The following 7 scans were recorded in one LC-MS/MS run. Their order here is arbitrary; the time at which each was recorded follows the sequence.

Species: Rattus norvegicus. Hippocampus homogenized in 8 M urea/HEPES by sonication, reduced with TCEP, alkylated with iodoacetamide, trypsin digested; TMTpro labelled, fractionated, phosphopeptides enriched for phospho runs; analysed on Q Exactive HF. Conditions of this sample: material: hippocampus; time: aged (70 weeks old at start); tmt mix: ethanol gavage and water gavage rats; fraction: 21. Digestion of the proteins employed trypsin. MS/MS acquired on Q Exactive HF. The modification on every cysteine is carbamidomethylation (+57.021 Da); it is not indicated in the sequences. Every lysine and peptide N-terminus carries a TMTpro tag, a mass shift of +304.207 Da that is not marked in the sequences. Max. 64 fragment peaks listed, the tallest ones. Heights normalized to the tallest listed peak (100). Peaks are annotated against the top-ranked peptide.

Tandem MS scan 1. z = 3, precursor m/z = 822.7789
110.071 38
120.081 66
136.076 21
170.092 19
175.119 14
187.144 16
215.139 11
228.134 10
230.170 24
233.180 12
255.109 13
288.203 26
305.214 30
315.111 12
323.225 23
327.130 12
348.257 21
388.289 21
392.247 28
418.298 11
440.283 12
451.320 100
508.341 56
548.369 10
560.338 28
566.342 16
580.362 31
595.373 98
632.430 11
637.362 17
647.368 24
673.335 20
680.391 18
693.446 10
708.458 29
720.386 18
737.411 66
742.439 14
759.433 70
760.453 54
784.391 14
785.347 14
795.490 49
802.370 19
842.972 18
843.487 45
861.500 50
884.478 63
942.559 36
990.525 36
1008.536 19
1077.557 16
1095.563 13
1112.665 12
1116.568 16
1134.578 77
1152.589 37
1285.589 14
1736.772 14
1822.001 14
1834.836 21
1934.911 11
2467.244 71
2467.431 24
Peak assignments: {"immonium F": 120.081, "int. LT-CO": 187.144, "int. LT": 215.139, "cleaved tag": 305.214, "b1": 392.247, "y1": 451.320, "y2": 508.341, "b3": 560.338, "y3": 595.373, "b4": 647.368, "y4": 708.458, "b5-H2O": 742.439, "b5": 760.453, "y5": 795.490, "b6-H2O": 843.487, "b6": 861.500, "y6": 942.559, "b7-H2O": 990.525, "b7": 1008.536, "b8-H2O": 1077.557, "b8": 1095.563, "y8": 1112.665, "b9-H2O": 1134.578, "b9": 1152.589}
Best candidate: SPASLTM(+15.99)SGMAGLFSISGK - 0.99
RT (min): 91.2

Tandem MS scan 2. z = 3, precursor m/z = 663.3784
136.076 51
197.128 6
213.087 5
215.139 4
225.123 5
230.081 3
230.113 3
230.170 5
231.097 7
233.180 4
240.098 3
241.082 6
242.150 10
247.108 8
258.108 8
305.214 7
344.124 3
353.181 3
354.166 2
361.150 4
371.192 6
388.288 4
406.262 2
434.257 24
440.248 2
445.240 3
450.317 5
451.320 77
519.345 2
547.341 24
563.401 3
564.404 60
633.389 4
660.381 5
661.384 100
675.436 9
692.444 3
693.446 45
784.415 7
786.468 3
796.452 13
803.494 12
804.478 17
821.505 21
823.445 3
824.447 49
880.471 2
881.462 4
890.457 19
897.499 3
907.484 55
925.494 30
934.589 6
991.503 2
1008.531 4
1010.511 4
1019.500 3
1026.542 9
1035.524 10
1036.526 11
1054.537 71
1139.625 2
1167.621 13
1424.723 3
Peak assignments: {"immonium Y": 136.076, "int. TE-H2O": 213.087, "int. QE-CO": 230.113, "int. TE": 231.097, "int. QE-H2O": 240.098, "int. LQ": 242.150, "int. QE": 258.108, "cleaved tag": 305.214, "int. ELQ-H2O": 353.181, "int. ELQ": 371.192, "a1": 406.262, "b1": 434.257, "y1": 451.320, "a2": 519.345, "b2": 547.341, "y2": 564.404, "a3": 633.389, "b3": 661.384, "y3-H2O": 675.436, "y3": 693.446, "a4": 796.452, "y4-H2O": 803.494, "y4-NH3": 804.478, "y4": 821.505, "b4": 824.447, "a5": 897.499, "b5-H2O": 907.484, "b5": 925.494, "y5": 934.589, "a6": 1026.542, "b6-H2O": 1036.526, "b6": 1054.537, "a7": 1139.625, "b7": 1167.621, "b9": 1424.723}
Best candidate: ELNYTELQELK - 0.99
RT (min): 77.2

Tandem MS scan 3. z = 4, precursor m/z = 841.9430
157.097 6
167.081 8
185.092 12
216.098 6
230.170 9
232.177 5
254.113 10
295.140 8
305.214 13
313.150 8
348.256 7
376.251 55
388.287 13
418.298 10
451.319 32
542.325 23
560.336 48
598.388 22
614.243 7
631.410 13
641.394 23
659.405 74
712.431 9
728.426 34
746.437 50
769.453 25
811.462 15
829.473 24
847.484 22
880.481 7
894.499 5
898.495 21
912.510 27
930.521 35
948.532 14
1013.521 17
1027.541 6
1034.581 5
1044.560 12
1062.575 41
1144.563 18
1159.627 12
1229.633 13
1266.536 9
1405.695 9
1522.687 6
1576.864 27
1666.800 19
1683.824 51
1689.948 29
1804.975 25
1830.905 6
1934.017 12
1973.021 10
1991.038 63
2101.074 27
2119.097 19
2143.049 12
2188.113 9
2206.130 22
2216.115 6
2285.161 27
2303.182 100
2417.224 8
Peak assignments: {"int. PS-CO": 157.097, "int. PS-H2O": 167.081, "int. PS": 185.092, "int. TN": 216.098, "int. TNP-H2O": 295.140, "cleaved tag": 305.214, "int. TNP": 313.150, "a1": 348.256, "b1": 376.251, "y1": 451.319, "b3-H2O": 542.325, "b3": 560.336, "y2": 598.388, "int. PSQGED": 614.243, "a4": 631.410, "b4-H2O": 641.394, "b4": 659.405, "y3": 712.431, "b5-H2O": 728.426, "b5": 746.437, "y4": 769.453, "b6-H2O": 829.473, "b6": 847.484, "y5-H2O": 880.481, "y5": 898.495, "b7-H2O": 930.521, "b7": 948.532, "y6": 1013.521, "a8": 1034.581, "b8-H2O": 1044.560, "b8": 1062.575, "y7": 1144.563, "b9": 1159.627, "b10-NH3": 1229.633, "y8": 1576.864, "y9": 1689.948, "y10": 1804.975, "y11": 1934.017, "y12-H2O": 1973.021, "y12": 1991.038, "y13-H2O": 2101.074, "y13": 2119.097, "y14-H2O": 2188.113, "y14": 2206.130, "y15-H2O": 2285.161, "y15": 2303.182, "y16": 2417.224}
Best candidate: APSVSTTNPSQGEDLKMDEGNFK - 0.99
RT (min): 61.3

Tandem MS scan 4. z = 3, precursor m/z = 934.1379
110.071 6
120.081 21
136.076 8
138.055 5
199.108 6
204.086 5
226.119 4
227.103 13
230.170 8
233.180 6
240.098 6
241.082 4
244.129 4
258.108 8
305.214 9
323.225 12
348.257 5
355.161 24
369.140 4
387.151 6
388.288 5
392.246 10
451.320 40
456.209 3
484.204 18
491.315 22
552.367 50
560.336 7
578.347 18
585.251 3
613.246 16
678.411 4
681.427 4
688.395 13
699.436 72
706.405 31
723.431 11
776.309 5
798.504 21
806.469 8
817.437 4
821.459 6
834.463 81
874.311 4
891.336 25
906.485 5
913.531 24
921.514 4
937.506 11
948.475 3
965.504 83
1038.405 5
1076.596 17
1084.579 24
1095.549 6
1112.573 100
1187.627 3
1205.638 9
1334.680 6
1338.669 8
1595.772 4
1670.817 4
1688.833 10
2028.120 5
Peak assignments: {"immonium F": 120.081, "immonium Y": 136.076, "int. PE-CO": 199.108, "int. PE": 227.103, "int. EQ-H2O": 240.098, "int. EQ": 258.108, "cleaved tag": 305.214, "int. PEQ": 355.161, "int. EQE-H2O": 369.140, "int. EQE": 387.151, "b1": 392.246, "y1": 451.320, "int. PEQE": 484.204, "b2": 491.315, "y2": 552.367, "b3-H2O": 560.336, "b3": 578.347, "int. PEQEE": 613.246, "a4": 678.411, "y3-H2O": 681.427, "b4-H2O": 688.395, "y3": 699.436, "b4": 706.405, "int. PEQEEY": 776.309, "y4": 798.504, "a5": 806.469, "b5-NH3": 817.437, "b5": 834.463, "y5": 913.531, "a6": 937.506, "b6-NH3": 948.475, "b6": 965.504, "y6": 1076.596, "a7": 1084.579, "b7-NH3": 1095.549, "b7": 1112.573, "y7-H2O": 1187.627, "y7": 1205.638, "y8": 1334.680, "b9": 1338.669, "b11": 1595.772, "y11-H2O": 1670.817, "y11": 1688.833}
Best candidate: SVSQQMFPEQEEYDVFTK - 0.99
RT (min): 83.4

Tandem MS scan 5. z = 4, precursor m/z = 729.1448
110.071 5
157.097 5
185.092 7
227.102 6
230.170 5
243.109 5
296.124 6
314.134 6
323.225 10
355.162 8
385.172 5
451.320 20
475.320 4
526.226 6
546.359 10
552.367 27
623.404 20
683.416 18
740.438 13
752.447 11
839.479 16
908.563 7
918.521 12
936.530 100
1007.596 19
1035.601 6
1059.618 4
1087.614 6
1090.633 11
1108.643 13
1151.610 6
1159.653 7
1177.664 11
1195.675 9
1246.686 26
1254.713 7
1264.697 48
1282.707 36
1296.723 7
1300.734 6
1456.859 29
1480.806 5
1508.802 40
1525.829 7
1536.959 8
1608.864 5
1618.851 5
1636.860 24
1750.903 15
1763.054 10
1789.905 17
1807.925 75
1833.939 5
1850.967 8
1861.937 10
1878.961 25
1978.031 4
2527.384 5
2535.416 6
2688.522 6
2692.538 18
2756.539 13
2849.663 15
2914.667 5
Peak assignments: {"immonium H": 110.071, "int. SP-CO": 157.097, "int. SP": 185.092, "int. PE": 227.102, "int. QN": 243.109, "int. SPE-H2O": 296.124, "int. SPE": 314.134, "int. PEQ": 355.162, "int. PSEA": 385.172, "y1": 451.320, "b2": 475.320, "int. PEQNG": 526.226, "b3": 546.359, "y2": 552.367, "y3": 623.404, "b4": 683.416, "b5": 740.438, "y4": 752.447, "y5": 839.479, "y6-H2O": 918.521, "y6": 936.530, "b8": 1007.596, "y7": 1035.601, "b9-H2O": 1090.633, "b9": 1108.643, "b10-H2O": 1177.664, "b10": 1195.675, "a11": 1254.713, "b11-H2O": 1264.697, "b11": 1282.707, "a13": 1480.806, "b13": 1508.802, "a14": 1608.864, "b14-H2O": 1618.851, "b14": 1636.860, "b15": 1750.903, "b16-H2O": 1789.905, "b16": 1807.925, "a17": 1850.967, "b17-NH3": 1861.937, "b17": 1878.961, "b18": 1978.031}
Best candidate: AVAHGPVATSSPEQNGAVPSEATK - 0.99
RT (min): 41.8

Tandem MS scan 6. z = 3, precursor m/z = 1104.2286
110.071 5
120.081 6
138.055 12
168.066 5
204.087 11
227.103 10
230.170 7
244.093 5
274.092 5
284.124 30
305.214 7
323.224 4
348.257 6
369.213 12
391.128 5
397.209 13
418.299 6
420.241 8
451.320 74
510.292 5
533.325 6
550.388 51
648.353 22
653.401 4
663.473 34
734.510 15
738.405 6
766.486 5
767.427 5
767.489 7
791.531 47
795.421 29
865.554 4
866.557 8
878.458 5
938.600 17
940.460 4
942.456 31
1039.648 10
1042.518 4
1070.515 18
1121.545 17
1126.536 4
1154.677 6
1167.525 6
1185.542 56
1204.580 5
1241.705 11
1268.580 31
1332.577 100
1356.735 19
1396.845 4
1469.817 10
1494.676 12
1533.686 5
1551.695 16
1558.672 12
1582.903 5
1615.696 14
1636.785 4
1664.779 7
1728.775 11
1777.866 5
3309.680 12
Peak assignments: {"immonium F": 120.081, "int. PE": 227.103, "int. QD": 244.093, "int. PEG": 284.124, "cleaved tag": 305.214, "int. M(+15.99)QD": 391.128, "int. PEGL": 397.209, "b1": 420.241, "y1": 451.320, "int. PEGLL": 510.292, "b2": 533.325, "y2": 550.388, "b3": 648.353, "y3": 663.473, "y4": 734.510, "a4": 767.427, "y5": 791.531, "b4": 795.421, "b5-CH4SO": 878.458, "y6": 938.600, "b5": 942.456, "y7": 1039.648, "a6": 1042.518, "b6": 1070.515, "b7-CH4SO": 1121.545, "y8": 1154.677, "b7-H2O": 1167.525, "b7": 1185.542, "y9": 1241.705, "b8-CH4SO": 1268.580, "b8": 1332.577, "y10": 1356.735, "y11": 1469.817, "b10-CH4SO": 1494.676, "b11-CH4SO": 1551.695, "b10": 1558.672, "y12": 1582.903, "b11": 1615.696, "b12-CH4SO": 1664.779, "b12": 1728.775, "b13-CH4SO": 1777.866}
Best candidate: DLDFM(+15.99)QDM(+15.99)PEGLLLDSDTFGALVK - 0.99
RT (min): 102.1

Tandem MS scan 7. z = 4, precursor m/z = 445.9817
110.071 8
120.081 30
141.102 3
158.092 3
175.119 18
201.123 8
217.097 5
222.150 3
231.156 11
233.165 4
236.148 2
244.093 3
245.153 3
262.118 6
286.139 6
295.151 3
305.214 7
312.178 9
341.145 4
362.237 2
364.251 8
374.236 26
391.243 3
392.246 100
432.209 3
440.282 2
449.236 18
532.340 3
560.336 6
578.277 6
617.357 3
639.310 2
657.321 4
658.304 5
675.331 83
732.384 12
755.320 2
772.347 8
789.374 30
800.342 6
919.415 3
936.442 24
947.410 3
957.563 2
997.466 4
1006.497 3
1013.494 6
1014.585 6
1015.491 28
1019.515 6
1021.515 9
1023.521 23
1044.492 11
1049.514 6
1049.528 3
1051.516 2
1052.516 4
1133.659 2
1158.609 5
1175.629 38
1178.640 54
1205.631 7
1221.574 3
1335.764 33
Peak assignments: {"immonium H": 110.071, "immonium F": 120.081, "y1-NH3": 158.092, "y1": 175.119, "int. AGD": 244.093, "int. FN": 262.118, "int. GDI": 286.139, "y2-NH3": 295.151, "cleaved tag": 305.214, "y2": 312.178, "int. NPE": 341.145, "a1": 364.251, "b1": 392.246, "y3-NH3": 432.209, "y3": 449.236, "a3": 532.340, "b3": 560.336, "y4": 578.277, "b4": 617.357, "y5-H2O": 657.321, "y5-NH3": 658.304, "y5": 675.331, "b5": 732.384, "y6-NH3": 772.347, "y6": 789.374, "y7-NH3": 919.415, "y7": 936.442, "y8": 1049.528, "y10": 1221.574}
Best candidate: SPAGDIFNPEHHR - 0.99
RT (min): 36.4